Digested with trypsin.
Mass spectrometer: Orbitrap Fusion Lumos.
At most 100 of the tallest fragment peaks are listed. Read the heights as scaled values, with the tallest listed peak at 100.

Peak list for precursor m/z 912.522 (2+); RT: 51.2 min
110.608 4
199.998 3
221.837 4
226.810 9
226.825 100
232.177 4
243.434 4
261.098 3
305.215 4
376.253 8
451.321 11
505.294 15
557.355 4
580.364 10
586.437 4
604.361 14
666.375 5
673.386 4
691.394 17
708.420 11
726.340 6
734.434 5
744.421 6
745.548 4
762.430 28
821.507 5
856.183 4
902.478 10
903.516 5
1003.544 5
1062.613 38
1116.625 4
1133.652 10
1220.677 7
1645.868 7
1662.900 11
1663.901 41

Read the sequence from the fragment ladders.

Precursor m/z = 912.522, charge = 2+, neutral mass = 1823.029 Da.

y-ion ladder, read starting at the C-terminus, from H2O plus a proton (19.018):
y1 451.321: +432.303 = K(+304.21)
y2 580.364: +129.043 = E
y3 708.420: +128.056 = Q
y4 821.507: +113.087 = L/I
y? 1062.613: +241.106 = a gap that this step does not resolve
y? 1133.652: +71.039 = A
y? 1220.677: +87.025 = S
Final y -> MH+: 603.36 = possibly L/I + W, after taking off the terminal +304.21 (order not shown)

Stepping through the b ions from the N-terminus, beginning from a proton (1.007):
b1 376.253: +375.246 = A with the terminal +304.21
b2 505.294: +129.041 = E
b3 604.361: +99.067 = V
b4 691.394: +87.033 = S
b5 762.430: +71.036 = A
b? 1003.544: +241.114 = a gap that this step does not resolve
b? 1116.625: +113.081 = L/I
Remaining mass between the last b ion and MH+ - H2O: 689.40 = a gap that this step does not resolve

Result: [TMTpro]-AEVSA<gap 241.114>LQEK[TMTpro], incomplete where a mass is shown. L stands for leucine or isoleucine, which have the same mass.

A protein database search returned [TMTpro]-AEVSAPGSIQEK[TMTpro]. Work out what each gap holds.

241.114 Da is PGS, whose residues add up to 241.106.
The whole peptide comes to 1823.029 Da, against 1823.029 measured.

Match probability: 99%
Peak annotations: 451.321 y(1) +K[TMTpro] | 580.364 y(2) +E | 708.420 y(3) +Q | 821.507 y(4) +I | 1062.613 y(7) +PGS | 1133.652 y(8) +A | 1220.677 y(9) +S | 376.253 b(1) +[TMTpro]-A | 505.294 b(2) +E | 604.361 b(3) +V | 691.394 b(4) +S | 762.430 b(5) +A | 1003.544 b(8) +PGS | 1116.625 b(9) +I | 673.386 b(4)-H2O | 744.421 b(5)-H2O | 734.434 a(5) | 903.516 parent-H2O++ | 305.215 tag ion